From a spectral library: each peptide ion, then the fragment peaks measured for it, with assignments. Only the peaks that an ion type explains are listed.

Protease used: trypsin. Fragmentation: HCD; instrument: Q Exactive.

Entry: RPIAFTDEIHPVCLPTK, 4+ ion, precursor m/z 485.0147
- 147.1130;475 y1+
- 169.1336;370 internal-PV-CO
- 175.1192;166 b3-H2O++
- 197.1284;167 internal-PV
- 217.0821;232 internal-TD
- 245.0767;133 internal-DE
- 248.1606;146 y2+
- 251.1501;173 internal-IH
- 254.1610;291 b2+
- 300.1377;250 internal-PVC
- 345.2134;557 y3+
- 346.1246;143 internal-TDE
- 367.2452;579 b3+
- 410.2877;592 a4+
- 413.2209;145 internal-PVCL
- 438.2826;999 b4+
- 447.7474;171 y8++
- 495.2195;208 internal-DEIH
- 557.3567;282 a5+
- 561.3071;125 y5+
- 585.3505;279 b5+
- 626.3248;132 y11++
- 757.4276;470 y7+
Conf.: confident

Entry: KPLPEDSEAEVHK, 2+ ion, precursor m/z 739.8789
- 110.0717;999 imm(H)
- 129.1024;162 y1-H2O+
- 130.0864;39 y1-NH3+
- 147.1129;55 y1+
- 183.1493;74 internal-PL-CO
- 209.1287;25 b2-NH3+
- 211.1442;35 internal-PL
- 226.1550;74 b2+
- 227.1027;19 internal-PE
- 237.1346;32 internal-VH
- 266.1612;75 y2-H2O+
- 284.1718;105 y2+
- 321.2286;145 b3-H2O+
- 322.2127;22 b3-NH3+
- 339.2391;92 b3+
- 342.1297;23 internal-PED
- 383.2402;26 y3+
- 570.7625;46 y10++
- 675.8314;20 y12++
- 1140.5193;42 y10+
- 1195.5859;20 b11+
Conf.: confident

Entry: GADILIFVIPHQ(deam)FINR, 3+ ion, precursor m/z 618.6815
- 129.0660;443 b2+
- 175.1190;188 y1+
- 199.1806;370 internal-IL-CO
- 201.1235;540 internal-DI-CO
- 219.1492;374 internal-FV-CO
- 227.1754;422 internal-IL
- 229.1185;237 internal-DI
- 233.1648;325 internal-IF-CO
- 235.1189;394 internal-PH
- 244.0929;999 b3+
- 247.1442;521 internal-FV
- 261.1599;773 internal-IF
- 272.1361;73 y2-NH3+
- 329.1819;395 a4+
- 342.2016;112 internal-DIL
- 357.1770;428 b4+
- 360.2282;431 internal-IFV
- 364.1626;71 internal-PHQ(deam)
- 374.2437;326 internal-LIF
- 408.2119;350 y6++
- 442.2668;107 a5+
- 456.7383;452 y7++
- 470.2611;141 b5+
- 473.3121;93 internal-LIFV
- 549.3150;189 y4+
- 678.3566;245 y5+
- 815.4175;107 y6+
- 912.4690;982 y7+
- 1025.5571;126 y8+
Conf.: confident

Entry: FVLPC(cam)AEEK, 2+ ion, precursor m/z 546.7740
- 84.0450;45 imm(E-H2O)
- 84.0814;118 imm(K-NH3)
- 86.0970;649 imm(L/I)
- 102.0554;40 imm(E)
- 120.0811;919 imm(F)
- 129.1024;173 y1-H2O+
- 130.0865;55 y1-NH3+
- 133.0431;50 imm(C(cam))
- 147.1129;81 y1+
- 183.1492;35 internal-LP-CO
- 211.1443;23 internal-LP
- 219.1493;999 a2+
- 230.0962;35 internal-PC(cam)-CO
- 247.1441;548 b2+
- 258.0906;103 internal-PC(cam)
- 258.1453;33 y2-H2O+
- 276.1560;39 y2+
- 329.1279;63 internal-PC(cam)A
- 367.1629;150 y6++
- 387.1859;35 y3-H2O+
- 423.7055;26 y7++
- 458.1704;72 internal-PC(cam)AE
- 476.2351;41 y4+
- 587.2143;29 internal-PC(cam)AEE
- 636.2673;45 y5+
- 733.3185;183 y6+
- 846.4026;48 y7+
Conf.: confident

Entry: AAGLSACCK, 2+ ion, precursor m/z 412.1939
- 84.0814;84 imm(K-NH3)
- 86.0970;393 imm(L/I)
- 101.0714;20 internal-AG-CO
- 115.0869;999 a2+
- 129.0660;32 internal-AG
- 129.1024;125 y1-H2O+
- 130.0864;45 y1-NH3+
- 131.0818;13 internal-SA-CO
- 143.0816;505 b2+
- 143.1180;152 internal-GL-CO
- 147.1129;86 y1+
- 159.0765;38 internal-SA
- 171.1129;53 internal-GL
- 175.0536;12 internal-AC
- 200.1031;143 b3+
- 232.1114;21 y2-H2O+
- 240.1341;36 internal-GLS-H2O
- 242.1504;12 internal-AGL
- 250.1220;92 y2+
- 258.1451;31 internal-GLS
- 262.0855;38 internal-SAC
- 332.1513;10 y7-H2O++
- 353.1312;85 y3+
- 424.1686;46 y4+
- 511.2006;103 y5+
- 681.3049;52 y7+
Conf.: confident